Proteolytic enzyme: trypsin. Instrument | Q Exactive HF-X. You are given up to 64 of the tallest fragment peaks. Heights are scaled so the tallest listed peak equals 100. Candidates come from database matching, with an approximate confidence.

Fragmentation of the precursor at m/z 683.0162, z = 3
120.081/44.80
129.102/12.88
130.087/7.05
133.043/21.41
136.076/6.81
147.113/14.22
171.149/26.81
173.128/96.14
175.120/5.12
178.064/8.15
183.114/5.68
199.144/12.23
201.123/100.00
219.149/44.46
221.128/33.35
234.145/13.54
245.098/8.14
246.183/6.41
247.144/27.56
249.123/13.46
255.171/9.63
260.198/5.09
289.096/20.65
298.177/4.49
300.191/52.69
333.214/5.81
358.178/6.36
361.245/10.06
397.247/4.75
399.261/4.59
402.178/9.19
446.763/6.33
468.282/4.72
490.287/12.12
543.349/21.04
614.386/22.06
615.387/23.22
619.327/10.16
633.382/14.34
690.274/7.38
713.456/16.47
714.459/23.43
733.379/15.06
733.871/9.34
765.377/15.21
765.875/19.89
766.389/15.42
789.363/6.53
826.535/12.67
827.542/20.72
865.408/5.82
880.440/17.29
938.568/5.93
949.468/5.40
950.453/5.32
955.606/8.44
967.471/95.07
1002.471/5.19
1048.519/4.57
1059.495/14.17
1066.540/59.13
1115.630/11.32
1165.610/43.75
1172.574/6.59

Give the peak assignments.
  147.113 y1 +K
  234.145 y2 +S
  333.214 y3 +V
  865.408 y8
  1002.471 y9 +H
  1059.495 y10 +G
  1172.574 y11 +L
  765.377 y14 2+ +PM[Oxidation]L
  247.144 b2 +FV
  129.102 y1-H2O
  130.087 y1-NH3
  733.379 y14-CH4SO 2+
  219.149 a2
  120.081 Imm-F
  133.043 Imm-C(cam)
  765.875 y14 2+ isotope

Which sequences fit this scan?
1. FVVTAPM[Oxidation]LLGHEC[Carbamidomethyl]SGVVSK | 0.99
Likely also present: SIVVSNFEETIK/2 at m/z 683.37, with b2 201.123, y2 260.198, b3 300.191, y3 361.245, b4 399.261, y4 490.287, y5 619.327, y7 880.440, y8 967.471, y9 1066.540, y10 1165.610